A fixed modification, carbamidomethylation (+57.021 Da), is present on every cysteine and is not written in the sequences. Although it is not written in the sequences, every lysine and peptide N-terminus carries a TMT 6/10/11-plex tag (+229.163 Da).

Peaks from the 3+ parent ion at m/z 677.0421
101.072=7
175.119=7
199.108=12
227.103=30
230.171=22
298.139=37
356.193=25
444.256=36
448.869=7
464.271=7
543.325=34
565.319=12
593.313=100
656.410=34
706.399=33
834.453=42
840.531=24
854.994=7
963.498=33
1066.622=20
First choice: FSEIQEPEAIIVAPTR
How sure: secure, 99%
Monoisotopic mass: 2028.1094 Da
Precursor mass error: -2.4 ppm
Explained intensity: 97%
Cleavages seen: 10 of 15
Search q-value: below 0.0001
Neutral mass: 2028.104 Da
Order not fixed by the main ion series: F1-S2, P7-E8, A9-I10, A13-T15
Interpreted peaks: 593.313 is b_3, 834.453 is b_5, 298.139 is int. PEA, 444.256 is y_4, 543.325 is y_5, 656.410 is y_6, 963.498 is b_6, 706.399 is b_4, 227.103 is int. EP, 356.193 is y_3-NH3, 840.531 is y_8, 230.171 is cleaved tag, 1066.622 is y_10, 565.319 is a_3, 199.108 is int. PT, 175.119 is y_1, 464.271 is b_2, 101.072 is imm. Q

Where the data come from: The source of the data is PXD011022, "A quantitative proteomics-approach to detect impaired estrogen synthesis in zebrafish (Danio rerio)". Sample source (organism): Danio rerio. The digesting enzyme was trypsin. Which instrument? Q Exactive.